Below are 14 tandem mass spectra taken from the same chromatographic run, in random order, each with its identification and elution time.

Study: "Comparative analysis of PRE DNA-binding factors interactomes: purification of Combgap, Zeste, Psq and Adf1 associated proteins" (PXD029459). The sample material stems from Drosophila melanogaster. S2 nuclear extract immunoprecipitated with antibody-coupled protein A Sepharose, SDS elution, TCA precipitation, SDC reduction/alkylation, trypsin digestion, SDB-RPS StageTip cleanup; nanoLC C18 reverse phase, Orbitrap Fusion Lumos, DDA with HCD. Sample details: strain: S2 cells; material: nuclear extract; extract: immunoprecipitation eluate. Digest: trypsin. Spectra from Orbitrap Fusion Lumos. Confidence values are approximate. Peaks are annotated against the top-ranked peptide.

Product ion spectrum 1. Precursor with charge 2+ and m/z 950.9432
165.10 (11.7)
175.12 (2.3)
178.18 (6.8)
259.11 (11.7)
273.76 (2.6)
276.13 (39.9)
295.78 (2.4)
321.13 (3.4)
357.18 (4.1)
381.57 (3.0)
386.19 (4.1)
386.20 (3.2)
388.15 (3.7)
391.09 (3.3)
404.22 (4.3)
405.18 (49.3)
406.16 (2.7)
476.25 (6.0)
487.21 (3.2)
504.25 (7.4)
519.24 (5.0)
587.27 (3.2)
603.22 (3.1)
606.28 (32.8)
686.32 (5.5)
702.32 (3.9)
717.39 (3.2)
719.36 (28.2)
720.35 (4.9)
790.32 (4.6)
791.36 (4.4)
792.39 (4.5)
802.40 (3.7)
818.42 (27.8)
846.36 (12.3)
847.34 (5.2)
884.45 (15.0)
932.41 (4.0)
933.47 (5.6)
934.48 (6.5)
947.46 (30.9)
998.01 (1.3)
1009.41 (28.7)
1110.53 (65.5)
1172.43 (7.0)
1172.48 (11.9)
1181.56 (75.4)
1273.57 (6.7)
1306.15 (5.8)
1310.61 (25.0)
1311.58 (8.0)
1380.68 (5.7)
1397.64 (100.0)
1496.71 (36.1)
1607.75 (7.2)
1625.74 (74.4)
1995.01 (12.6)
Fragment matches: y(3) +EQK (404.22), y(4) +D (519.24), y(5) +S (606.28), y(6) +L (719.36), y(7) +V (818.42), y(8) +E (947.46), y(9) +Y (1110.53), y(10) +A (1181.56), y(11) +E (1310.61), y(12) +S (1397.64), y(13) +V (1496.71), y(14) +E (1625.74), b(2) +FQ (276.13), b(3) +E (405.18), b(4) +V (504.25), b(7) +SEA (791.36), y(3)-H2O (386.20), y(14)-H2O (1607.75), b(2)-NH3 (259.11), b(3)-NH3 (388.15), b(6)-H2O (702.32), a(4) (476.25), int(QEV) (357.18)
Peptide: FQEVSEAYEVLSDEQK (confidence 99%)
tR = 53.2 min

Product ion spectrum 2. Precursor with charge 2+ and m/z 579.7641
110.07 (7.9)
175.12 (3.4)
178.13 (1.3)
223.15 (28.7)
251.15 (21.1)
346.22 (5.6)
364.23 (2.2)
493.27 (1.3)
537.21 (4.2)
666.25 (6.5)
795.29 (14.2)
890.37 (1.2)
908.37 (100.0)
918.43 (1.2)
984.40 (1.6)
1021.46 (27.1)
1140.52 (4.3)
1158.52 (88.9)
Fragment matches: y(1) +R (175.12), y(4) +SC(+57.02)D (537.21), y(5) +E (666.25), y(6) +E (795.29), y(7) +L (908.37), y(8) +I (1021.46), b(2) +HI (251.15), b(3) +L (364.23), b(4) +E (493.27), b(8) (984.40), y(7)-H2O (890.37), b(3)-H2O (346.22), a(2) (223.15), precursor (1158.52), imm(H) (110.07)
Peptide: HILEESC(+57.02)DR (confidence 99%)
tR = 17.0 min

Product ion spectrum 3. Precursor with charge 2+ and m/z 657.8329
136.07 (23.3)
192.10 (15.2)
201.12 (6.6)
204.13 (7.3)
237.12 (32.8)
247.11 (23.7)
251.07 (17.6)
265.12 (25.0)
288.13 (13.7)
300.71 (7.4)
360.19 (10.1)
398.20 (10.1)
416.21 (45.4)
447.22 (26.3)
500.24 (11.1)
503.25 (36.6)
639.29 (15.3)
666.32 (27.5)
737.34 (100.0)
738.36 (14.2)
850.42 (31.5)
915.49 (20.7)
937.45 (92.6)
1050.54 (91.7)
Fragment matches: y(2) +GK (204.13), y(4) +PD (416.21), y(5) +S (503.25), y(6) +Y (666.32), y(7) +A (737.34), y(8) +I (850.42), y(9) +S (937.45), y(10) +L (1050.54), b(2) +YT (265.12), y(4)-H2O (398.20), b(2)-H2O (247.11), b(3)-H2O (360.19), b(4)-H2O (447.22), a(2) (237.12), int(LS) (201.12), imm(Y) (136.07)
Peptide: YTLSIAYSPDGK (confidence 99%)
tR = 44.7 min

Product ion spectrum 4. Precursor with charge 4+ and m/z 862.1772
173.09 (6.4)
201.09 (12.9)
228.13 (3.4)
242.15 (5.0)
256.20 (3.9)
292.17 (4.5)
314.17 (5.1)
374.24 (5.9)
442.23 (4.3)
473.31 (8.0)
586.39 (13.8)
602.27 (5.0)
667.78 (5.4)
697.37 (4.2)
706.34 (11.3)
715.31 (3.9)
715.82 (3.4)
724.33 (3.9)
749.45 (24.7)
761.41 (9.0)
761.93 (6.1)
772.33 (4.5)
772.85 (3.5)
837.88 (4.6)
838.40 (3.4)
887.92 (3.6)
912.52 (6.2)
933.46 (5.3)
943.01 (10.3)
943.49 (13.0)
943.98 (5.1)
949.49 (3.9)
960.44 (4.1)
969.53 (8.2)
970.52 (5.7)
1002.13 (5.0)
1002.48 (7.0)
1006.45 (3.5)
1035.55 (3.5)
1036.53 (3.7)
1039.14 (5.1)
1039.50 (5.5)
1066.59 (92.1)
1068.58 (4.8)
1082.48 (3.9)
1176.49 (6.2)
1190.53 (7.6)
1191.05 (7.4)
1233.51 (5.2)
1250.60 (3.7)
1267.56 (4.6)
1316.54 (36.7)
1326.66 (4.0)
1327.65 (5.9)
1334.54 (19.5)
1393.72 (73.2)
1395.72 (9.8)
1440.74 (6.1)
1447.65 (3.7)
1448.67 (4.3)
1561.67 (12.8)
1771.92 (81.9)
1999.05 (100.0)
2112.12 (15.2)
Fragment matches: y(3) +NLK (374.24), y(4) +V (473.31), y(5) +I (586.39), y(6) +Y (749.45), y(7) +Y (912.52), y(8) +G (969.53), y(9) +P (1066.59), y(12) +PTE (1393.72), y(12) 2+ (697.37), y(13) 2+ +K (761.41), y(15) +SY (1771.92), y(16) 2+ +I (943.01), y(17) +N (1999.05), y(18) +L (2112.12), b(2) +AE (201.09), b(3) +I (314.17), b(4) +Q (442.23), b(5) +C(+57.02) (602.27), b(10) (1176.49), b(11) +G (1233.51), b(12) +T (1334.54), b(12) 2+ (667.78), b(13) +L (1447.65), b(13) 2+ (724.33), b(14) +N (1561.67), b(15) 2+ +I (837.88), b(21) 2+ (1190.53), b(12)-H2O (1316.54), b(13)-H2O 2+ (715.31), b(13)-NH3 2+ (715.82), b(14)-H2O 2+ (772.33), a(2) (173.09), int(LN) (228.13), int(IQ) (242.15), int(YK) (292.17)
Peptide: AEIQC(+57.02)TDKDDGTLNISYKPTEPGYYIVNLK (confidence 99%)
tR = 54.7 min

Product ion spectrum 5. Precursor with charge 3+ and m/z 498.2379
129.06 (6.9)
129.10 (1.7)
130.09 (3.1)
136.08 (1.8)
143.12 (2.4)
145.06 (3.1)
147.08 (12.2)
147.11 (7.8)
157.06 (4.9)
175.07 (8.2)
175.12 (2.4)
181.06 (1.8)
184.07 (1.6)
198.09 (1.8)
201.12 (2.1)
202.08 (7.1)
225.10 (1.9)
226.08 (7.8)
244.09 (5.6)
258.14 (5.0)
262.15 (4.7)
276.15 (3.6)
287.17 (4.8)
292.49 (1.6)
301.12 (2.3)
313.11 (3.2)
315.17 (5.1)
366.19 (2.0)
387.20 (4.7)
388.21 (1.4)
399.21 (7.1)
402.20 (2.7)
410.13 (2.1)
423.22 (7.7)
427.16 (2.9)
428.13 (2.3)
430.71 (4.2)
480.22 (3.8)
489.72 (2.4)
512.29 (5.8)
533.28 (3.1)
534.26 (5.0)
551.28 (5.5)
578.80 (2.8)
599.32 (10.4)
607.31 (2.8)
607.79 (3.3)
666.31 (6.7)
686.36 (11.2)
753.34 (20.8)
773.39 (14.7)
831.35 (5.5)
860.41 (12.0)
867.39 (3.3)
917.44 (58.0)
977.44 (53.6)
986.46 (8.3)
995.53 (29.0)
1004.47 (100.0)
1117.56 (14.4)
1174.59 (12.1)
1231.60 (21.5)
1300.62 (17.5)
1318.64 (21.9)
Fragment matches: y(1) +R (175.12), y(2) +S (262.15), y(3) +H (399.21), y(4) +L (512.29), y(5) +S (599.32), y(6) +S (686.36), y(7) +S (773.39), y(7) 2+ (387.20), y(8) +S (860.41), y(8) 2+ (430.71), y(9) +G (917.44), y(10) +S (1004.47), y(11) +L (1117.56), y(12) +G (1174.59), y(13) +G (1231.60), y(14) +S (1318.64), b(2) +SS (175.07), y(10)-H2O (986.46), y(13)-H2O 2+ (607.31), y(13)-NH3 2+ (607.79), y(14)-H2O (1300.62), b(2)-H2O (157.06), b(3)-H2O (244.09), b(4)-H2O (301.12), a(2) (147.08), int(SG) (145.06), int(SGG-H2O) (184.07), int(LS) (201.12), int(SGG) (202.08), int(HS) (225.10), int(GLS) (258.14), int(SGGL) (315.17)
Peptide: SSSGGLSGSSSSLHSR (confidence 99%)
tR = 16.5 min

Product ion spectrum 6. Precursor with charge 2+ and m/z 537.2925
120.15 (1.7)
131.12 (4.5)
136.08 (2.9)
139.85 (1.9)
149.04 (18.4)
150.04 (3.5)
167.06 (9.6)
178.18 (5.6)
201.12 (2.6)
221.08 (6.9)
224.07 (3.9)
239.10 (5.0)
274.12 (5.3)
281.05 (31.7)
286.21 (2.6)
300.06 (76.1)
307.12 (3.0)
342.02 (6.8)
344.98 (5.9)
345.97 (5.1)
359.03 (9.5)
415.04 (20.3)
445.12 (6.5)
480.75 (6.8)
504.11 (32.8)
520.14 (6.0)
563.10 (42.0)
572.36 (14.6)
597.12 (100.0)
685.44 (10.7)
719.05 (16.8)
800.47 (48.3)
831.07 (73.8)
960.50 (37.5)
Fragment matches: y(5) (572.36), y(6) +I (685.44), y(7) +D (800.47), y(8) +C(+57.02) (960.50), y(8) 2+ (480.75), b(2) +IC(+57.02) (274.12)
Peptide: IC(+57.02)DINVLAR (confidence 98%)
tR = 39.7 min

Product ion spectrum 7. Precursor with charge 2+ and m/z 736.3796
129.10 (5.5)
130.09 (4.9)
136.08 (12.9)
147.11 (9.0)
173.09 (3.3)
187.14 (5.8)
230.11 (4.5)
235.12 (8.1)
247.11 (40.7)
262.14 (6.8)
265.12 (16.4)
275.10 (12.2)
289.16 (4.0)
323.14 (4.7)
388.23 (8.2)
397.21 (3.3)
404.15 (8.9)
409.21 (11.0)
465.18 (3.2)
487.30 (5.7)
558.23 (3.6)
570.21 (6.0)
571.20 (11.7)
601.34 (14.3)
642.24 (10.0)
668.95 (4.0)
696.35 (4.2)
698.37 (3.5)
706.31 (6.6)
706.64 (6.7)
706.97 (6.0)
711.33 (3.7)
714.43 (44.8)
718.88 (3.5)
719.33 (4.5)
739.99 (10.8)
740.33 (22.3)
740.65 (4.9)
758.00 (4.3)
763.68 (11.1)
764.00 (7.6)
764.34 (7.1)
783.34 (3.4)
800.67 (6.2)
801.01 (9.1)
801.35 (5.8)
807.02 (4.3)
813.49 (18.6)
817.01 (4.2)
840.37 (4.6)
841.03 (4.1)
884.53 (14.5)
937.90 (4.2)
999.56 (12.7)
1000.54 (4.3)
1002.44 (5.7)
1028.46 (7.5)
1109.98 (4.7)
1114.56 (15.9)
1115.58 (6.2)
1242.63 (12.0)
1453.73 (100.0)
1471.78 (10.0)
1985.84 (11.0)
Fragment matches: y(2) +NR (289.16), y(3) +V (388.23), y(4) +V (487.30), y(5) +N (601.34), y(6) +L (714.43), y(7) +V (813.49), y(8) +A (884.53), y(9) +D (999.56), y(10) +D (1114.56), y(11) +Q (1242.63), b(2) +QT (230.11), b(5)-H2O (570.21), b(5)-NH3 (571.20), b(6)-NH3 (642.24), b(7)-H2O (740.33)
Peptide: QTQDDAVLNVVNR (confidence 99%)
tR = 37.4 min

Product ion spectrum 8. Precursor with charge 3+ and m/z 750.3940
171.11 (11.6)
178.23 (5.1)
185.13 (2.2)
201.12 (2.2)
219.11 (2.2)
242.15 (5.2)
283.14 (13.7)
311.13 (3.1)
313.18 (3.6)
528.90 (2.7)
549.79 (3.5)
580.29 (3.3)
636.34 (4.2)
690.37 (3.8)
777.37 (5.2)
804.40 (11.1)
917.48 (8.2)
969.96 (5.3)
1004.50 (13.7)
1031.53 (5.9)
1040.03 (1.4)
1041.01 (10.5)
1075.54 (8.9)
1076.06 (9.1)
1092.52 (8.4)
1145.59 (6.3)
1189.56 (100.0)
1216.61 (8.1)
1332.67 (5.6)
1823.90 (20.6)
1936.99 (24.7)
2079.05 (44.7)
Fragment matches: y(6) (690.37), y(7) +N (804.40), y(8) +I (917.48), y(10) +EV (1145.59), y(11) +A (1216.61), y(16) (1823.90), y(17) +L (1936.99), y(18) 2+ +A (1004.50), y(19) +A (2079.05), y(19) 2+ (1040.03), y(20) 2+ +A (1075.54), b(2) +VA (171.11), b(3) +A (242.15), b(4) +A (313.18), b(13) (1332.67), y(2)-NH3 (201.12), y(19)-NH3 2+ (1031.53)
Peptide: VAAALENNHLAEVINQC(+57.02)IAAK (confidence 99%)
tR = 55.7 min

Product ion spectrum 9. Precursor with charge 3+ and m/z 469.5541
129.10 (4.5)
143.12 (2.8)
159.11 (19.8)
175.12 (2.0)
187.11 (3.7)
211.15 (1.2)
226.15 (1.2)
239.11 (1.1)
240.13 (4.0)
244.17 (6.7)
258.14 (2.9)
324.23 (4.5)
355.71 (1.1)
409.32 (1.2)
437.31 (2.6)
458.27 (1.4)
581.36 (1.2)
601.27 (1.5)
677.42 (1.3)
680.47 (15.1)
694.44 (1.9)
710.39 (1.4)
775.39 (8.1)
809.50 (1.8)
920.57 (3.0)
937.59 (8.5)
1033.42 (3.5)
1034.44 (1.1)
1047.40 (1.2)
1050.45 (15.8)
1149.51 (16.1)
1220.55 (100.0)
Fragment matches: y(1) +R (175.12), y(5) (775.39), y(7) +C(+57.02)D (1050.45), y(8) +V (1149.51), y(9) +A (1220.55), b(2) +SV (187.11), b(3) +A (258.14), y(7)-NH3 (1033.42), b(3)-H2O (240.13), a(2) (159.11)
Peptide: SVAVC(+57.02)DEEWRR (confidence 99%)
tR = 25.2 min

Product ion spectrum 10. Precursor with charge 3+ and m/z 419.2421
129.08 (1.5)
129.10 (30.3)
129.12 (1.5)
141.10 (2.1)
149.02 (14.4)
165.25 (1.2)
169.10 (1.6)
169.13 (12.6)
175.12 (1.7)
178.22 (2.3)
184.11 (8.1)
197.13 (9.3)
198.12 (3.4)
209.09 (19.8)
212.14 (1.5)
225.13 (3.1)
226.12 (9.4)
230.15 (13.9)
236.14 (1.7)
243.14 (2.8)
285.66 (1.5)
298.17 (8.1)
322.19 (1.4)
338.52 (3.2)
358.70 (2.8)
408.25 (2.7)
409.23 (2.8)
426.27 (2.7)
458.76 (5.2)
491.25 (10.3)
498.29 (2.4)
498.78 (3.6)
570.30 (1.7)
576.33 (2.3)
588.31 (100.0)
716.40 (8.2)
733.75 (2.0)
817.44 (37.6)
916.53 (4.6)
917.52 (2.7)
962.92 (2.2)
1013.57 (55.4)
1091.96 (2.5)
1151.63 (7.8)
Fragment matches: y(1) +R (175.12), y(5) (491.25), y(6) +P (588.31), y(7) +K (716.40), y(7) 2+ (358.70), y(8) +T (817.44), y(8) 2+ (409.23), y(9) +V (916.53), y(9) 2+ (458.76), y(10) +P (1013.57), b(2) +NK (243.14), y(6)-H2O (570.30), y(10)-H2O 2+ (498.29), y(10)-NH3 2+ (498.78), b(2)-H2O (225.13), b(2)-NH3 (226.12), int(PV-CO) (169.13), int(PV) (197.13), int(TK-H2O) (212.14), int(TK) (230.15), int(PVT) (298.17), int(KPVT) (426.27)
Peptide: NKPVTKPASGTR (confidence 99%)
tR = 13.2 min

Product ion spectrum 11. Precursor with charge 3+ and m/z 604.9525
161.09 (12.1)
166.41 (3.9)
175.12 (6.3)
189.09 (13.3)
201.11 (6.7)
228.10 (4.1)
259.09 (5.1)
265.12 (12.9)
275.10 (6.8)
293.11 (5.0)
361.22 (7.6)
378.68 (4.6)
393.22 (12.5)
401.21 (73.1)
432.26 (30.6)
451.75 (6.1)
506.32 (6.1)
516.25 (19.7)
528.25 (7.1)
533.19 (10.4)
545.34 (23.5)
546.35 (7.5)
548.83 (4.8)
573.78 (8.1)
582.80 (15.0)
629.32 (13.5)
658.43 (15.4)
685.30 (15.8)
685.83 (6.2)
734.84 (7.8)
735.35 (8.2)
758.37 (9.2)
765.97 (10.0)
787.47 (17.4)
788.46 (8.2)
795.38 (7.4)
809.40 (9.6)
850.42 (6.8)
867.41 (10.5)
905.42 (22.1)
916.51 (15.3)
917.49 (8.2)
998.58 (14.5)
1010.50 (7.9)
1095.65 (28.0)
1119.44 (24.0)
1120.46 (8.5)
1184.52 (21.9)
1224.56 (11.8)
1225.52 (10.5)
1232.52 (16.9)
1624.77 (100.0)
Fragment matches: y(1) +R (175.12), y(3) +PE (401.21), y(3) 2+ (201.11), y(4) +D (516.25), y(5) +L (629.32), y(6) +E (758.37), y(10) (1232.52), y(11) 2+ +H (685.30), y(12) 2+ +V (734.84), y(14) +GV (1624.77), b(2) +ST (189.09), b(8) (809.40), b(10) 2+ +MD (528.25), b(11) +E (1184.52), b(3)-H2O (228.10), a(2) (161.09)
Peptide: STGVVHIDMDELDPER (confidence 99%)
tR = 49.3 min

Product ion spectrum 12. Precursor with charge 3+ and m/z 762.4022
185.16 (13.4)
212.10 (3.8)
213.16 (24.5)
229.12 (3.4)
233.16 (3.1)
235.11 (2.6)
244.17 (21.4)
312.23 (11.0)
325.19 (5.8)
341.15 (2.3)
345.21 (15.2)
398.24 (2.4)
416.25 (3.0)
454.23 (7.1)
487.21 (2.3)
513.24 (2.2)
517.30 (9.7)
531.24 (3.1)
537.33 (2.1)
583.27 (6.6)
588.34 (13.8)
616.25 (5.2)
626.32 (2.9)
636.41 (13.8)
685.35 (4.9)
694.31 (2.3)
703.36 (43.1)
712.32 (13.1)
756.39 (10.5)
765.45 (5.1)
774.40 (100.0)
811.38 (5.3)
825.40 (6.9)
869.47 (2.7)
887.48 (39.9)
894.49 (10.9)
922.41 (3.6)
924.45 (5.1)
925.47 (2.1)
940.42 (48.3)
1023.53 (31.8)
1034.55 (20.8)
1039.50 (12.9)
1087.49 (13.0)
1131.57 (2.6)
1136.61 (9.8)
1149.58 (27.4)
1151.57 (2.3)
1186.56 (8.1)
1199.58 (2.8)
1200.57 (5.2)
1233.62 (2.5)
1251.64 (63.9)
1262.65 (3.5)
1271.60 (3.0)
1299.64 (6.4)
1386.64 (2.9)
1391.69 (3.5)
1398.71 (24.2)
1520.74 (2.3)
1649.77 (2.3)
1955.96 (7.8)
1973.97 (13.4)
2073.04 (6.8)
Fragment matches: y(2) +PK (244.17), y(3) +T (345.21), y(4) +A (416.25), y(5) +T (517.30), y(6) +A (588.34), y(7) +D (703.36), y(8) +A (774.40), y(9) +L (887.48), y(10) +F (1034.55), y(11) +D (1149.58), y(12) +L (1262.65), y(13) +E (1391.69), y(14) +E (1520.74), y(15) 2+ +E (825.40), y(18) +PNI (1973.97), y(19) +V (2073.04), b(2) +VI (213.16), b(3) +V (312.23), b(6) +PNI (636.41), b(7) +E (765.45), b(8) +E (894.49), b(9) +E (1023.53), b(10) +L (1136.61), b(11) +D (1251.64), b(12) +F (1398.71), y(4)-H2O (398.24), y(7)-H2O (685.35), y(9)-H2O (869.47), y(11)-H2O (1131.57), y(18)-H2O (1955.96), a(2) (185.16), precursor-H2O 3+ (756.39), int(PN) (212.10), int(LD) (229.12), int(PNI) (325.19), int(PNIE) (454.23), int(PNIEE) (583.27), int(PNIEEE) (712.32)
Peptide: VIVPNIEEELDFLADATATPK (confidence 99%)
tR = 69.2 min

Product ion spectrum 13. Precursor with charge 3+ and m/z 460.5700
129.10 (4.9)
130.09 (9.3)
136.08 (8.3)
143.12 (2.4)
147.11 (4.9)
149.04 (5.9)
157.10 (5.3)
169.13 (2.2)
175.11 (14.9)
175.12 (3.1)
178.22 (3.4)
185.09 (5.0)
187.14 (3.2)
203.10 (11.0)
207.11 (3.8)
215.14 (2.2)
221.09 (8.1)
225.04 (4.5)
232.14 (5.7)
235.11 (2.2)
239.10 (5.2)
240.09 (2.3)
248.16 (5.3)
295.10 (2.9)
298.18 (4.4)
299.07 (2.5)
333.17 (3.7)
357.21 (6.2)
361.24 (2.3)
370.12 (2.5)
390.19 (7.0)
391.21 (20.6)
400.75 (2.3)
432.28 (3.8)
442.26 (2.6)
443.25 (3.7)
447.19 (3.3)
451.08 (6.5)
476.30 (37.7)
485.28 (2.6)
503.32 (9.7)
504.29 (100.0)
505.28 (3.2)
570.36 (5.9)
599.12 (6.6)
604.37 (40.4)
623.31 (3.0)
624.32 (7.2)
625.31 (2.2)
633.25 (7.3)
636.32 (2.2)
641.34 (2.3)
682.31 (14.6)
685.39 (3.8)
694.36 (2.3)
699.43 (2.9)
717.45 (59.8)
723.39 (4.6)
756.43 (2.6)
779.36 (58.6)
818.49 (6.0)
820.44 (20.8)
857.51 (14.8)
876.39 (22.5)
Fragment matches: y(1) +K (147.11), y(3) +AD (333.17), y(6) +GYE (682.31), y(7) +P (779.36), y(7) 2+ (390.19), b(3) +RYA (391.21), b(4) +L (504.29), y(1)-H2O (129.10), y(1)-NH3 (130.09), a(4) (476.30), int(PGYE) (447.19), int(PGYEAD) (633.25), imm(Y) (136.08)
Peptide: RYALPPGYEADK (confidence 99%)
tR = 26.2 min

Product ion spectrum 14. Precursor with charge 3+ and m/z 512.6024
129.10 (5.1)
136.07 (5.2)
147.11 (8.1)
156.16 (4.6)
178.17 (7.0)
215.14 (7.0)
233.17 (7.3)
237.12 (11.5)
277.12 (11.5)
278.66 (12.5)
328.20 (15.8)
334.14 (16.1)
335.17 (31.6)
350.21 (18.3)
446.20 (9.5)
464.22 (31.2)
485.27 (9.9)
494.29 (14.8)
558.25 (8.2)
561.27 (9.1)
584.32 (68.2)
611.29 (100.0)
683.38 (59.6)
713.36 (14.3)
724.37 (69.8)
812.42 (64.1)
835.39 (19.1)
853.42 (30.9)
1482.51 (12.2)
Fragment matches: y(1) +K (147.11), y(3) +GM (335.17), y(4) +E (464.22), y(5) +F (611.29), y(6) +L (724.37), y(7) +E (853.42), b(3) +VLH (350.21), b(5) +YA (584.32), b(6) +V (683.38), b(7) +E (812.42), y(1)-H2O (129.10), y(7)-H2O (835.39), int(FE) (277.12), int(FEG) (334.14), imm(Y) (136.07)
Peptide: VLHYAVELFEGMK (confidence 99%)
tR = 59.1 min